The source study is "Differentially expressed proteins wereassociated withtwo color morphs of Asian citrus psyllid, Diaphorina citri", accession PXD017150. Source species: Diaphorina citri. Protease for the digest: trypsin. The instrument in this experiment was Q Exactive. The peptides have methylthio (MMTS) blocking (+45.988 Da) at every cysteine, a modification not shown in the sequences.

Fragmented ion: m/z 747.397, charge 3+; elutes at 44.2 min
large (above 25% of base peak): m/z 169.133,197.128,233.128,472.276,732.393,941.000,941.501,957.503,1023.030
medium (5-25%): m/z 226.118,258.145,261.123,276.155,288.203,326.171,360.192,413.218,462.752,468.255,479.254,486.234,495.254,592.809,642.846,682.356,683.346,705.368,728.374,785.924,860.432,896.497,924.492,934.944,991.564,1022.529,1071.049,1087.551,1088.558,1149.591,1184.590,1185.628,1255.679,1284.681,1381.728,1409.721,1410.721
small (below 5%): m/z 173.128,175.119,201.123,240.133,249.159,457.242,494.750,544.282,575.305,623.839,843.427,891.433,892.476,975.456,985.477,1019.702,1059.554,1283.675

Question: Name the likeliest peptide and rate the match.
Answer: VPYPVDRPYPVPQPYPVEK (99%)

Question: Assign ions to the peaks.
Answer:
169.13	a2
197.13	b2
226.12	internal PQ
233.13	internal PY-CO
258.15	y2-H2O
261.12	internal PY
276.16	y2
326.17	internal PVE
360.19	b3
457.24	b4
462.75	b8++
468.26	internal PVDR
472.28	y4
479.25	y8++
486.23	internal PQPY
544.28	b9++
592.81	b10++
682.36	b12-NH3++
728.37	internal PYPVDR
732.39	y6
843.43	y7-NH3
892.48	y15++
896.50	a8
924.49	b8
941.00	y16++
941.50	y16++ iso1
957.50	y8
1022.53	y17++
1059.55	a9
1071.05	y18++
1087.55	b9
1088.56	b9 iso1
1255.68	a11
1283.68	b11
1284.68	b11 iso1

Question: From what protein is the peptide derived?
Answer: Zinc finger protein 512B-like (LOC108254399, A0A1S4ERT1), residues 39 to 57.

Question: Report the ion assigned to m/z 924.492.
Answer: m/z: 924.492 | Ion: b8 | Description: the first 8 residues (VPYPVDRP), charge 1+

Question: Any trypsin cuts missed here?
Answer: Missed cleavages: none.

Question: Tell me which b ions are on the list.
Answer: b2, b3, b4, b8, b9, b10 and b11.